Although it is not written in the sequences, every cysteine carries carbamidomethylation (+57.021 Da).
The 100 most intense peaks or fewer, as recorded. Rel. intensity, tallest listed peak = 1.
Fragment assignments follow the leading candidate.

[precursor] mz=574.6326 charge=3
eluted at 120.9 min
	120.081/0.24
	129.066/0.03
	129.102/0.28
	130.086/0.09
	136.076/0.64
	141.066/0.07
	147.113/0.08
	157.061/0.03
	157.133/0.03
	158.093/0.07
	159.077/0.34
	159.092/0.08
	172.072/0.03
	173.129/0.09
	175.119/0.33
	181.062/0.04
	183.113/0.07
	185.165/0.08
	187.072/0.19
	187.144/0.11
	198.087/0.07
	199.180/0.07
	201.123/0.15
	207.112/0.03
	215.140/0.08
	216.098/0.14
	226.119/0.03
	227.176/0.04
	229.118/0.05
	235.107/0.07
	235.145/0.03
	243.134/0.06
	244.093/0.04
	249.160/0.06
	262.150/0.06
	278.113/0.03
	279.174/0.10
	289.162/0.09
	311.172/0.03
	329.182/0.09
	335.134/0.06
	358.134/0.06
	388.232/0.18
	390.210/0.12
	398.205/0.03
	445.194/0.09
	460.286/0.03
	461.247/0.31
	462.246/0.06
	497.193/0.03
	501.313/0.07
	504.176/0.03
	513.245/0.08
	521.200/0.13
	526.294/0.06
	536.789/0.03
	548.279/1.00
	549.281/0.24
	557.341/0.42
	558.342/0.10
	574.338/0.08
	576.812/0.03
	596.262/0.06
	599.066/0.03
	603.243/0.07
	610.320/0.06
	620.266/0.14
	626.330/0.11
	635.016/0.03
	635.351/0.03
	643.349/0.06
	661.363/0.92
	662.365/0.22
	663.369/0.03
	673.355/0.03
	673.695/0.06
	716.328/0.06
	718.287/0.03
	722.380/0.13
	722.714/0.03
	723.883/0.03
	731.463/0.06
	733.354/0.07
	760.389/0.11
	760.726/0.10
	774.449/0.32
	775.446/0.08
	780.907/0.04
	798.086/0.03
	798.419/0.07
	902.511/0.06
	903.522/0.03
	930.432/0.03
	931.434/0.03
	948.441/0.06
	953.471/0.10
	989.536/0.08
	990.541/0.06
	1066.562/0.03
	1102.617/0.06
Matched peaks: 129.066 internal-AG, 136.076 imm Y, 158.093 y(1)-17, 159.077 a(2), 172.072 internal-GN, 173.129 internal-LS-28, 175.119 y(1), 183.113 internal-LS-18, 187.072 b(2), 199.180 internal-IL-28, 201.123 internal-LS, 216.098 a(3), 227.176 internal-IL, 244.093 b(3), 262.150 y(2), 278.113 internal-NY, 311.172 internal-LSQ-18, 329.182 internal-LSQ, 335.134 internal-GNY, 358.134 b(4), 390.210 y(3), 461.247 y(4), 462.246 y(4) M+1, 504.176 b(5)-17, 521.200 b(5), 548.279 y(5), 549.281 y(5) M+1, 603.243 b(6)-17, 620.266 b(6), 643.349 y(6)-18, 661.363 y(6), 662.365 y(6) M+1, 663.369 y(6) M+2, 716.328 b(7)-17, 733.354 b(7), 774.449 y(7), 775.446 y(7) M+1, 902.511 y(8), 903.522 y(8) M+1, 930.432 b(9)-18, 931.434 b(9)-18 M+1, 948.441 b(9), 989.536 y(9), 990.541 y(9) M+1, 1102.617 y(10)
Putative peptide: DAGNYVLSQILSAQSR, 99%
Elemental formula: C73H120N22O26
Monoisotopic mass: 1720.8744 Da
Precursor error: +0.9 ppm
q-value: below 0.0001
Residues the ladder does not order: D1-A2

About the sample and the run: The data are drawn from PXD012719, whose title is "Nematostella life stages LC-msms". Organism(s): Nematostella vectensis. Protease used: trypsin. Measured on Q Exactive (HCD).